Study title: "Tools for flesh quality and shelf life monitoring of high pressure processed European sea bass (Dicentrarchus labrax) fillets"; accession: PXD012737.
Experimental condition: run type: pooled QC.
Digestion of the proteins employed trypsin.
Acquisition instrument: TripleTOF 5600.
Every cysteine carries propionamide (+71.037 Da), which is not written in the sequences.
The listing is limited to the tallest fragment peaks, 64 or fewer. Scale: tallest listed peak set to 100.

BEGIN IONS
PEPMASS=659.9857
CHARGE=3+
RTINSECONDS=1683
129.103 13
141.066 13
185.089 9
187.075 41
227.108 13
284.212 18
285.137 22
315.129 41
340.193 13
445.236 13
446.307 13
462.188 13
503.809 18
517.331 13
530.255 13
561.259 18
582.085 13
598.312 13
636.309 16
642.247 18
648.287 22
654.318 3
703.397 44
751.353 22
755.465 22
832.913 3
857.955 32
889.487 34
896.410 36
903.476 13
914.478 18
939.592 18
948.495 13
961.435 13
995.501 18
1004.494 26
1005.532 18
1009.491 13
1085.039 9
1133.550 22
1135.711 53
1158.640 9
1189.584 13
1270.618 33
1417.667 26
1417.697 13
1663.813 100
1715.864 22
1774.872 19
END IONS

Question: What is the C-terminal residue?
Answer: K (lysine).

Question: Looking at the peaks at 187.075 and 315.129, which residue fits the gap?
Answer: The difference is 128.054, which corresponds to glutamine (Q), residue mass 128.059.

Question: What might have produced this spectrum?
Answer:
- GEQFVFHEDWGEALVSK	0.99

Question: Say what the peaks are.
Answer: y5 = 517.331; y7 +GE = 703.397; y8 +W = 889.487; y8(2+) = 445.236; y9 +D = 1004.494; y10 +E = 1133.550; y11 +H = 1270.618; y12 +F = 1417.667; y14 +FV = 1663.813; b2 +GE = 187.075; b3 +Q = 315.129; b5 +FV = 561.259; y1-18 = 129.103; y15-17 = 1774.872; p-17(3+) = 654.318